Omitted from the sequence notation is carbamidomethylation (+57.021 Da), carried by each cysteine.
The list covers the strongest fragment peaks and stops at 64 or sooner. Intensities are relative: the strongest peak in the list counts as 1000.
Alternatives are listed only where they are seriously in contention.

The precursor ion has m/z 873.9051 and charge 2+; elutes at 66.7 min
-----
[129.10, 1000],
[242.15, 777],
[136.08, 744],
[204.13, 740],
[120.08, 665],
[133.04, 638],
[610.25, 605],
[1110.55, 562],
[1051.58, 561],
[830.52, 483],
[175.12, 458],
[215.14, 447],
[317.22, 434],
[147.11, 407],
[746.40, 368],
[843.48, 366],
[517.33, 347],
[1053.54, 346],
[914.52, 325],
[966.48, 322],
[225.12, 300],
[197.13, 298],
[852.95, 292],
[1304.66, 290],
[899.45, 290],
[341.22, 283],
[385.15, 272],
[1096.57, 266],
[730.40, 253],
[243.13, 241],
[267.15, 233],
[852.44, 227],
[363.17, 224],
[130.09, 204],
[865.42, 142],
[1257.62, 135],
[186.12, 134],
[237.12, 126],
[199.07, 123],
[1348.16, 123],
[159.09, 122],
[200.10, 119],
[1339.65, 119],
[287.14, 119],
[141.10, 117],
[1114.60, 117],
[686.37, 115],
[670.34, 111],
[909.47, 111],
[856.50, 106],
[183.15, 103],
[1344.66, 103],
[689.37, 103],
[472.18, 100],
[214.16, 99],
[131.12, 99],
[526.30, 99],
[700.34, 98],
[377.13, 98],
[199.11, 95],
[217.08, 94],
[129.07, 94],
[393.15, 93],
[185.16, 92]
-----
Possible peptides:
1) EICSFGSGYGGN(deam)SILGK | 85%
2) EICSFGSGYGGN(deam)SLLGK | 10%
Leucine and isoleucine cannot be told apart here.
Calculated mass: 1745.7931 Da | Explained intensity: 48% | Cleavages seen: 12 of 16 | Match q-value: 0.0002 | Neutral mass: 1745.796 Da
Annotation (top candidate): 120.08 immonium F | 129.10 y1-H2O | 130.09 y1-NH3 | 133.04 immonium C(cam) | 136.08 immonium Y | 147.11 y1 | 186.12 y2-H2O | 204.13 y2 | 215.14 a2 | 225.12 b2-H2O | 243.13 b2 | 317.22 y3 | 385.15 b3-H2O | 472.18 b4-H2O | 517.33 y5 | 689.37 y7 | 746.40 y8 | 909.47 y9 | 966.48 y10 | 1110.55 y12 | 1257.62 y13 | 1344.66 y14

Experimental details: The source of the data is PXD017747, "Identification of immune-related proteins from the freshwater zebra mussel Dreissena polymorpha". Material from Dreissena polymorpha was analysed. The enzyme used for digestion was trypsin. The spectra were recorded on Q Exactive HF.